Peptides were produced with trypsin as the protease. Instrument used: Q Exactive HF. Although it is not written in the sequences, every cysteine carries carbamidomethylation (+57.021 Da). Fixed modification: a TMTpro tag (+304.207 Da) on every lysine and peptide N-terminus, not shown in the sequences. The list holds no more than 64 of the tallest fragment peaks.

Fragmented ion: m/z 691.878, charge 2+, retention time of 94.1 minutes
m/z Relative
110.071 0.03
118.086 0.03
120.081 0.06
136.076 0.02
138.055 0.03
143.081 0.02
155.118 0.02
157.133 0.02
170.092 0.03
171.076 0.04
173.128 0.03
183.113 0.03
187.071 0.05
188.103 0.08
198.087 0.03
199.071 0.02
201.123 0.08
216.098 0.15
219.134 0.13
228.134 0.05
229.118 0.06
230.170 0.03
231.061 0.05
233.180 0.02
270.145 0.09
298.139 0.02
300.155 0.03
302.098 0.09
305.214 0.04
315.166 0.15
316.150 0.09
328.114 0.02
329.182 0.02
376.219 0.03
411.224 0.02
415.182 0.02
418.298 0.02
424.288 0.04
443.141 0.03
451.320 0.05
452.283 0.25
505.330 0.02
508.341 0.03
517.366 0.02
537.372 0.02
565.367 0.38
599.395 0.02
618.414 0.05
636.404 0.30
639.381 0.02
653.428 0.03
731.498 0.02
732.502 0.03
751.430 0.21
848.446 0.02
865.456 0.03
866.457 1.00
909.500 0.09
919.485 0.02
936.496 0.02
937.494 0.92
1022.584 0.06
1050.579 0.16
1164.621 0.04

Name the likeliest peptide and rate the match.
FLADDALNTV (almost certain)

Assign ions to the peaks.
y1+ at 118.086, imm. F at 120.081, internal AD at 187.071, internal NT-CO at 188.103, internal NT-H2O at 198.087, y2-H2O+ at 201.123, internal NT at 216.098, y2+ at 219.134, internal LN at 228.134, internal DD at 231.061, internal LAD at 300.155, internal ADD at 302.098, cleaved tag at 305.214, y3-H2O+ at 315.166, y3-NH3+ at 316.150, internal LNT at 329.182, internal LADD at 415.182, a1+ at 424.288, b1+ at 452.283, a2+ at 537.372, b2+ at 565.367, b3+ at 636.404, b4+ at 751.430, b5-H2O+ at 848.446, b5+ at 866.457, a6+ at 909.500, b6-H2O+ at 919.485, b6+ at 937.494, a7+ at 1022.584, b7+ at 1050.579, b8+ at 1164.621

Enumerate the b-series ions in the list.
b1, b2, b3, b4, b5, b6, b7 and b8.

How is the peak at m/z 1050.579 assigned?
m/z 1050.579, ion b7+, the first 7 residues (FLADDAL), charge 1+.